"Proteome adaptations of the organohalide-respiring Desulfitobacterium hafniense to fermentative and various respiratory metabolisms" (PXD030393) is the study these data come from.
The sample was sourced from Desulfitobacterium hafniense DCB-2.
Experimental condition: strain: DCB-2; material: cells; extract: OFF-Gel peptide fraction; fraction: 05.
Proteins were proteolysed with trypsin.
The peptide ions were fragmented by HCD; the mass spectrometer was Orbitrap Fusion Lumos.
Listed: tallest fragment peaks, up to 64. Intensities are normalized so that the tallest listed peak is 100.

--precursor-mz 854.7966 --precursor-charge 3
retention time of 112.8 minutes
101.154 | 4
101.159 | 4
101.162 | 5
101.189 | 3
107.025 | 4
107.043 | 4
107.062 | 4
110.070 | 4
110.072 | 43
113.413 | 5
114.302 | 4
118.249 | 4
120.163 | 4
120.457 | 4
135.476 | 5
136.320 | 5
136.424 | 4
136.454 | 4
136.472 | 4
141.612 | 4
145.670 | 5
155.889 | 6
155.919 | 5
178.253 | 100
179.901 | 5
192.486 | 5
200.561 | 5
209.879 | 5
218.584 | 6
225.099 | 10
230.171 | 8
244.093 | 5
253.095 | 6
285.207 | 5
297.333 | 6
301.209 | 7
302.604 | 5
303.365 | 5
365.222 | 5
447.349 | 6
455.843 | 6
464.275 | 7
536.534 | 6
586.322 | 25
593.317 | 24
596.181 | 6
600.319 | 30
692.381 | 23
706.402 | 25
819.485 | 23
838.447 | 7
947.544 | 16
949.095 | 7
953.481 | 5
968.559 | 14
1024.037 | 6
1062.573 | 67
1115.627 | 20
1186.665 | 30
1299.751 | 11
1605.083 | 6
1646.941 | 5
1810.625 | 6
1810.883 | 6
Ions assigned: 110.07 = imm(H), 230.17 = cleaved tag, 301.21 = b_1, 464.28 = b_2, 593.32 = b_3, 600.32 = b_8++, 692.38 = b_10++, 706.40 = b_4, 819.49 = b_5, 947.54 = b_6, 968.56 = y_9-CH4SO, 1062.57 = b_7, 1115.63 = y_10-CH4SO, 1186.67 = y_11-CH4SO, 1299.75 = y_12-CH4SO
Call: (tmt)-AYELLQDHLAFIPM(ox)IAQTSR [0.80]